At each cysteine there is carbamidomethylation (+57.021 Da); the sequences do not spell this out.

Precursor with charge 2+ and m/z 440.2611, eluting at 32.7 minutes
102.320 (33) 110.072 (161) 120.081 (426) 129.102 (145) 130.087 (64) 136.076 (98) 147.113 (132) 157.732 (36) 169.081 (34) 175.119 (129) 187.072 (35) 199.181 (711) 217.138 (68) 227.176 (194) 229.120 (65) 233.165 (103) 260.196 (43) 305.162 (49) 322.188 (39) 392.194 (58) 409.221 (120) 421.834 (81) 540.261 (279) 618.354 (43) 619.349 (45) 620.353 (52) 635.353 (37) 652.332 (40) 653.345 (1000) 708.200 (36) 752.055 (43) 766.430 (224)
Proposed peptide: IIIMSFR
Conf.: high
Modified residues: none | Monoisotopic mass: 878.5048 Da | Backbone bonds with an ion: 6 of 6 | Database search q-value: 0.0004 | Observed mass: 878.508 Da | Order not fixed by the main ion series: none
Fragment assignments:
| m/z | ion |
|---|---|
| 120.081 | imm(F) |
| 175.119 | y(1) |
| 199.181 | a(2) |
| 227.176 | b(2) |
| 305.162 | y(2)-NH3 |
| 322.188 | y(2) |
| 392.194 | y(3)-NH3 |
| 409.221 | y(3) |
| 540.261 | y(4) |
| 653.345 | y(5) |
| 766.430 | y(6) |

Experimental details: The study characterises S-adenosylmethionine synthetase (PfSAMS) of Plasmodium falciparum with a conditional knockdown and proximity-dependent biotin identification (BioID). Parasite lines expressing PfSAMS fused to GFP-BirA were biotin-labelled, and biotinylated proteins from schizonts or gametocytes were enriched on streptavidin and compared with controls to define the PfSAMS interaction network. Sample conditions: organism: Plasmodium falciparum; strain: NF54; extract: streptavidin pull-down of biotinylated proteins; method: nanoLC-MS/MS Orbitrap Exploris 480 DDA positive mode. For digestion, trypsin was used. Fragmented using HCD.